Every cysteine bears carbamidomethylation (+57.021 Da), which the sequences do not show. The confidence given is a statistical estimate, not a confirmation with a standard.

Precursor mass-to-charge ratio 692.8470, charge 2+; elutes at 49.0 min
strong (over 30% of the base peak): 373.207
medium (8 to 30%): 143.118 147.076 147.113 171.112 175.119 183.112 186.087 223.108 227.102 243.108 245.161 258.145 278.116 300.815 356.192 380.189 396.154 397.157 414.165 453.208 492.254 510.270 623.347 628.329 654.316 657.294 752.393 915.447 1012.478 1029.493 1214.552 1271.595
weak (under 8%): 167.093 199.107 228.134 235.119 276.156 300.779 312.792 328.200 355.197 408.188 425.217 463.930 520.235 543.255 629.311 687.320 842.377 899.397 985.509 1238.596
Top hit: LGGQNYELHPEK, probability 99%
Modified residues: none
Formula: C61H93N17O20
Theoretical neutral mass: 1383.6783 Da
Error: +0.8 ppm
Backbone bonds with an ion: 11 of 11
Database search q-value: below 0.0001
Order not shown by the fragments: none
Annotation:
143.12  a2+
147.11  y1+
171.11  b2+
186.09  int. GQ
199.11  int. PE-CO
227.10  int. PE
228.13  b3+
235.12  int. HP
243.11  int. QN
258.15  y2-H2O+
276.16  y2+
278.12  int. NY
328.20  a4+
355.20  y3-H2O+
356.19  b4+
373.21  y3+
380.19  int. ELH
453.21  b5-NH3+
492.25  y4-H2O+
510.27  y4+
543.26  int. YELH
623.35  y5+
752.39  y6+
915.45  y7+
1012.48  b9+
1029.49  y8+
1238.60  b11+
1271.60  y11+

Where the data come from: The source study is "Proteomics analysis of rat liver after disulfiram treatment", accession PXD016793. The sample comes from Rattus norvegicus. Recorded for this sample: strain: Sprague-Dawley; material: liver; treatment: none (standard diet alone); dose: 0 mg/kg body weight; medium: standard diet; time: 12 weeks. Digestion of the proteins employed trypsin. Instrument used: Q Exactive. Fragmentation used: HCD.